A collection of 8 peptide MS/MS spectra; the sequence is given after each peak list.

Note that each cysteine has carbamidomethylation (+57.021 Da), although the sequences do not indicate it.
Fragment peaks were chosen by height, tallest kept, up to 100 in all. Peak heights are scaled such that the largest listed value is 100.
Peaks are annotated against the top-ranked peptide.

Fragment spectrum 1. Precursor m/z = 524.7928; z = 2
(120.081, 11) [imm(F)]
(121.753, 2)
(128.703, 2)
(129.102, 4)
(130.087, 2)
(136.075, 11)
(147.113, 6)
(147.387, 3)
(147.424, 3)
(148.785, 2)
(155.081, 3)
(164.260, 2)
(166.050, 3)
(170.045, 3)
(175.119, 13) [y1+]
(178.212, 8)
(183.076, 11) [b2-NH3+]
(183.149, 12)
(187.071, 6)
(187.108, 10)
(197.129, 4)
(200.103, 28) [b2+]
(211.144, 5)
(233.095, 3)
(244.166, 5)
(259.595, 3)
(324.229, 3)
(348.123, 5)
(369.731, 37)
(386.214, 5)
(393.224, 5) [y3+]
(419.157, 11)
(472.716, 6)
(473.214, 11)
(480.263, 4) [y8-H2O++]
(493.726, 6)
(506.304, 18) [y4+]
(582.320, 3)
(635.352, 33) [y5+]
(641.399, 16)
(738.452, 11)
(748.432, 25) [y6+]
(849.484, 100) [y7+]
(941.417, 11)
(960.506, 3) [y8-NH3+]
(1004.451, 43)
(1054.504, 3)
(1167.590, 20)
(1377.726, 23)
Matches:
* AQTLELFAR (99%)
Formula: C47H77N13O14
Intensity explained: 44%
Protein match: Methyltransferase-like protein 4 (LOC113503724, A0A7E5WLN7)

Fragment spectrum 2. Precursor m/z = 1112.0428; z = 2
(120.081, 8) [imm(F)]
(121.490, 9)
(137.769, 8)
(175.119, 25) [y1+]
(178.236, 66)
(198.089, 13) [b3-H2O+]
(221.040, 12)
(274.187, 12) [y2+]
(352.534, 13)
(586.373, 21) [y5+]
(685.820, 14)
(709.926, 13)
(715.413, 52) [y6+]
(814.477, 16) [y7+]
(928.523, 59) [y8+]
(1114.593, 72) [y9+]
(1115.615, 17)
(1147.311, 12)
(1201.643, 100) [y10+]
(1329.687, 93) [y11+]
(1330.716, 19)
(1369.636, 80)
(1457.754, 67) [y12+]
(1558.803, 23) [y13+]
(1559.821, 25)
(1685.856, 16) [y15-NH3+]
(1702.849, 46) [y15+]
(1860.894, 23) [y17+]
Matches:
* GTGFGTGSTQQSWNVEQALVR (99%)
Formula: C95H147N29O33
Intensity explained: 69%

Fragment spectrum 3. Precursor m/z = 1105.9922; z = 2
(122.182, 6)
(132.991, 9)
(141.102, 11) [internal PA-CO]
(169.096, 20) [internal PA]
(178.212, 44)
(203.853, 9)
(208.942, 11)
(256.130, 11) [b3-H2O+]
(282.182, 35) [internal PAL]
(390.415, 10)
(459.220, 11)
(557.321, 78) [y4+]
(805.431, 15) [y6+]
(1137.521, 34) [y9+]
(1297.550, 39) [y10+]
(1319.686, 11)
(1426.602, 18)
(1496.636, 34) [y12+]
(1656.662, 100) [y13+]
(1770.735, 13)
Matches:
* SSVPALCAQCGCDFTPVWR (90%)
Formula: C94H143N27O29S3
Intensity explained: 73%

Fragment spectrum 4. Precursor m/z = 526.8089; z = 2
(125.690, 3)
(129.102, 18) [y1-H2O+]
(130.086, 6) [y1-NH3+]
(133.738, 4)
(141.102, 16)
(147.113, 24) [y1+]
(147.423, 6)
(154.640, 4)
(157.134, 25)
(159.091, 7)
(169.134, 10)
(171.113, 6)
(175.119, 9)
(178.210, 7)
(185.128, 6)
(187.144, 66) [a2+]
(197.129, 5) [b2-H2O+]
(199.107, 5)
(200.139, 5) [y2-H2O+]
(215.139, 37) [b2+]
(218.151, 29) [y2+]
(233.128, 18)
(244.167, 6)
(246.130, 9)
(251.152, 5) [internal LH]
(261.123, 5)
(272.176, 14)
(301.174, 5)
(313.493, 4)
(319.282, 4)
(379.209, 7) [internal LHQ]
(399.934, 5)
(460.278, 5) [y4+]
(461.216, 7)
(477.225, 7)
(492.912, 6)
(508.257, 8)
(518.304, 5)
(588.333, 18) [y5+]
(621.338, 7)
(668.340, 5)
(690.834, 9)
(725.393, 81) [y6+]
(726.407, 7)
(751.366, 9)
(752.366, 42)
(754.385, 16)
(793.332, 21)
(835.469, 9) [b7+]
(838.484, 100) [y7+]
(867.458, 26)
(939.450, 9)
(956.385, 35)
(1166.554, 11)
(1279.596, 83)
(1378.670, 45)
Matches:
* TLLHQLEAK (99%)
Formula: C47H81N13O14
Intensity explained: 44%
Protein match: EF-hand calcium-binding domain-containing protein 14 isoform X1 (LOC113503985, A0A7E5WMM7)

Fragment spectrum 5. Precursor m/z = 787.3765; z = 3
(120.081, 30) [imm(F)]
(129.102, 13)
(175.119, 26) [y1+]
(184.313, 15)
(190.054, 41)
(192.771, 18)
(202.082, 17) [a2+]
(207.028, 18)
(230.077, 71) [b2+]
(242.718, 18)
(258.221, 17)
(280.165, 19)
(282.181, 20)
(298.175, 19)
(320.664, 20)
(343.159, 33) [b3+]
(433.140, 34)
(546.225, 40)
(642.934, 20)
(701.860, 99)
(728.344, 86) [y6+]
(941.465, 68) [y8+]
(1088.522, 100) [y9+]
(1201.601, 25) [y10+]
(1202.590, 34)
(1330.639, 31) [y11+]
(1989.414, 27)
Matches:
* NDLTDVSGVEELFNVSNQSHR (90%)
Formula: C98H154N30O38
Intensity explained: 51%
Protein match: Serine/arginine repetitive matrix protein 2-like (LOC113508830, A0A7E5X5N9)

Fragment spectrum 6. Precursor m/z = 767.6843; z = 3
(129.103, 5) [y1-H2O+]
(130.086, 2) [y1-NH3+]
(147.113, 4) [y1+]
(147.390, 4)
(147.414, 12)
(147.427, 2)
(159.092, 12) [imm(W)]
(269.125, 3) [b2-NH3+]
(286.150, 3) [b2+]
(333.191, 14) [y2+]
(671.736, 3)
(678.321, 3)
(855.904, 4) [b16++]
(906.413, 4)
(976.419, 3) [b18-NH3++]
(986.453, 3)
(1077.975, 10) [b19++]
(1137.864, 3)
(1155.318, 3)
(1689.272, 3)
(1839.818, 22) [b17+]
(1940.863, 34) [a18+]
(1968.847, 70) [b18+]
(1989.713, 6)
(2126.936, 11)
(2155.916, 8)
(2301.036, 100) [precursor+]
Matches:
* ERPVQEGEEGGRAGEEEEWK (90%)
Formula: C95H145N29O38
Intensity explained: 81%

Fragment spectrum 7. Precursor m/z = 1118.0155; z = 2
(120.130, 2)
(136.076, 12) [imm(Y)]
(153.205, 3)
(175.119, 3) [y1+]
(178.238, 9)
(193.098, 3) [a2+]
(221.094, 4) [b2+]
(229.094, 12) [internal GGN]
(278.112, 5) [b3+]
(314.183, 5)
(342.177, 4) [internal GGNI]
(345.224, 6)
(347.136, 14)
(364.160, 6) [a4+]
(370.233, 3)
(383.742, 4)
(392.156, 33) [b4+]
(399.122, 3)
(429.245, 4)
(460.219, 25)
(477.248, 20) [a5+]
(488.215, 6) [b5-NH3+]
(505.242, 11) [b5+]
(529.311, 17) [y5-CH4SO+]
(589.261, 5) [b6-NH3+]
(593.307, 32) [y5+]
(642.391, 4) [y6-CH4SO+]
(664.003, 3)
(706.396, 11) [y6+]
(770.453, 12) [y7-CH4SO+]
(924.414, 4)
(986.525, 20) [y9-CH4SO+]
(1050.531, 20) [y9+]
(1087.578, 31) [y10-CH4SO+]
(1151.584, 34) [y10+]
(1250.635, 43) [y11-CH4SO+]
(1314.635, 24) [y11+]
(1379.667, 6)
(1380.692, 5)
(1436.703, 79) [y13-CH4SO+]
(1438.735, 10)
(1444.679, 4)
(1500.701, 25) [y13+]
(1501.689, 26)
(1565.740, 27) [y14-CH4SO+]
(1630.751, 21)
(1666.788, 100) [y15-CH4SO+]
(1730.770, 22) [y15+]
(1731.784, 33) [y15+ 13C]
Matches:
* YGGNITEGEYTSEQIGTM[Oxidation]LR (99%)
Formula: C94H147N25O36S
Intensity explained: 81%

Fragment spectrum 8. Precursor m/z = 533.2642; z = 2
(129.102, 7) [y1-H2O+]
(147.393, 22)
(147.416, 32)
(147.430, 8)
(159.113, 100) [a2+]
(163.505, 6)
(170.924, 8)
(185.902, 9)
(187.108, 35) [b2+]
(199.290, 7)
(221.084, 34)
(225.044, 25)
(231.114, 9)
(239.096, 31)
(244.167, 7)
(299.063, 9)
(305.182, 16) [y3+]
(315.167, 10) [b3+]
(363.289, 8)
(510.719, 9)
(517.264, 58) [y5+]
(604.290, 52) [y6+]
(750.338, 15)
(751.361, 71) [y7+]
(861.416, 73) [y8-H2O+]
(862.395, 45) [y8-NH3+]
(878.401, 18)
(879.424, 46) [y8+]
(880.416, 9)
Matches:
* SVQFSPDGTK (99%)
Formula: C46H72N12O17
Intensity explained: 66%

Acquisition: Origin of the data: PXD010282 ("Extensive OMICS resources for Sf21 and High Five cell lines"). Species in the dataset: Spodoptera frugiperda and Trichoplusia ni. Peptides were generated by digestion with trypsin. The software merged each recognised isotope cluster into one peak at charge 1.